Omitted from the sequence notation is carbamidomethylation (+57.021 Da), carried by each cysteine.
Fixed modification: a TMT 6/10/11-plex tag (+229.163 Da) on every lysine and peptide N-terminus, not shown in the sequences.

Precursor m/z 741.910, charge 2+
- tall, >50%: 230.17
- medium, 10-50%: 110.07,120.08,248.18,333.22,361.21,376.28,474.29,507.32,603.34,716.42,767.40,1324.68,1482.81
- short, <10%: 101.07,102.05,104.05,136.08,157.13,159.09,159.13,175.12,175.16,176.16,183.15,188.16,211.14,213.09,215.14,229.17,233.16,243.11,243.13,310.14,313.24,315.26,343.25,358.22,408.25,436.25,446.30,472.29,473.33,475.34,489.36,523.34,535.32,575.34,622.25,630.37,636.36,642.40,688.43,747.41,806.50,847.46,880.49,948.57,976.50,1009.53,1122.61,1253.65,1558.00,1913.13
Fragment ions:
ion	m/z
y1	376.28
y2	507.32
y3	636.36
y4	767.40
y5	880.49
y6	1009.53
y7	1122.61
b1	361.21
b2	474.29
b3	603.34
b4	716.42
b5	847.46
b6	976.50
a1	333.22
a2	446.30
a3	575.34
a4	688.43
parent	1482.81
immonium E	102.05
immonium M	104.05
intact tag	230.17
Call: MIEIMEMK
Est. probability: 0.99
Bonds covered: 7 of 7
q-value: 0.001
Protein: T-complex protein 1 subunit zeta (CCT6A, P40227)
Peptide ends: one end was not made by the enzyme

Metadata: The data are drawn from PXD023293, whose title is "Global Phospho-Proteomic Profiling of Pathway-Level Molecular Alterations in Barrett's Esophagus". Source species: Homo sapiens. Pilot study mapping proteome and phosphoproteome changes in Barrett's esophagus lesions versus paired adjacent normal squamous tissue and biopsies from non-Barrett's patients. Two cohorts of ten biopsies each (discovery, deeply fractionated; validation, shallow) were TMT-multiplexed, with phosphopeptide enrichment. Sample conditions: material: esophageal biopsy; multiplexed: Barrett's esophagus, paired adjacent normal and non-Barrett's control biopsies. Protease used: trypsin. The peptides were measured on Q Exactive HF-X. The software merged each recognised isotope cluster into one peak at charge 1.